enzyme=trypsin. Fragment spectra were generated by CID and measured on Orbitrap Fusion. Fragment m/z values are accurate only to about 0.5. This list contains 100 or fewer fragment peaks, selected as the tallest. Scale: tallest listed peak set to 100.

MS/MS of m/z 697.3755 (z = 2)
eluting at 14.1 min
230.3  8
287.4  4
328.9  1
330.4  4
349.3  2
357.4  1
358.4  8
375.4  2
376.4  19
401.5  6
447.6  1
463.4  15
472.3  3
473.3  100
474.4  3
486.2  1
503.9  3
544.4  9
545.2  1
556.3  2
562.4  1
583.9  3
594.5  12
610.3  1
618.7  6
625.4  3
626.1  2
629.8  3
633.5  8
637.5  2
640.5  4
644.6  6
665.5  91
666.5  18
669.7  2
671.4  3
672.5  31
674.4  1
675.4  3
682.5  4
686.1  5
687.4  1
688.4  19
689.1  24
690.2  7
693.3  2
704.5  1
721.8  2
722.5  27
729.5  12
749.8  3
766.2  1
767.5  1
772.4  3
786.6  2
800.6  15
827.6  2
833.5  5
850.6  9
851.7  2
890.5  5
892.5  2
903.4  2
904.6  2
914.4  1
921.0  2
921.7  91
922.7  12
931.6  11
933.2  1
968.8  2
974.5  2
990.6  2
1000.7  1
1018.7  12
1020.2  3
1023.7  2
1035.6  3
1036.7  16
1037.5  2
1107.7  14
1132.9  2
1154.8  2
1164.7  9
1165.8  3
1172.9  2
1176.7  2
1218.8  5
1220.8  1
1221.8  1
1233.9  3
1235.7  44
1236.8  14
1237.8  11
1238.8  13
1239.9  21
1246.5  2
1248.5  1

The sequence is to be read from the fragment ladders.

For the precursor at m/z 697.3755 in charge state 2+, the neutral mass is 1392.736 Da.

Reading from the C-terminal end, the y series starts at water plus a proton (19.018):
y1 376.4: +357.4 = K(+229.16)
y2 463.4: +87.0 = S
y3 594.5: +131.1 = M
y4 665.5: +71.0 = A
y5 722.5: +57.0 = G
y6 850.6: +128.1 = Q
y7 921.7: +71.1 = A
y8 1036.7: +115.0 = D
y9 1107.7: +71.0 = A
Last y ion to MH+: 286.0 = G with the terminal +229.16

Here is the b series, read from the N-terminus and starting from a proton (1.007):
b1 287.4: +286.4 = G with the terminal +229.16
b 473.3: +185.9 = a gap, perhaps W, or A + D, or E + G, or S + V
b 544.4: +71.1 = A
b 672.5: +128.1 = Q
b 729.5: +57.0 = G
b 800.6: +71.1 = A
b 931.6: +131.0 = M
Remaining mass between the last b ion and MH+ - H2O: 444.1 = a gap, perhaps K(+229.16) + S

Peptide match [TMT6plex]-GADAQGAMSK[TMT6plex]; calc. mass 1392.744 Da.

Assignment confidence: almost certain, 99%
Labelled peaks: 287.4 = b1, 330.4 = a2, 376.4 = y1, 463.4 = y2, 473.3 = b3, 474.4 = b3 iso1, 544.4 = b4, 594.5 = y3, 644.6 = a5, 665.5 = y4, 666.5 = y4 iso1, 672.5 = b5, 688.4 = prec-H2O^2, 722.5 = y5, 729.5 = b6, 800.6 = b7, 833.5 = y6-NH3, 850.6 = y6, 851.7 = y6 iso1, 921.7 = y7, 922.7 = y7 iso1, 931.6 = b8, 990.6 = a9, 1018.7 = b9 or y8-H2O, 1036.7 = y8, 1107.7 = y9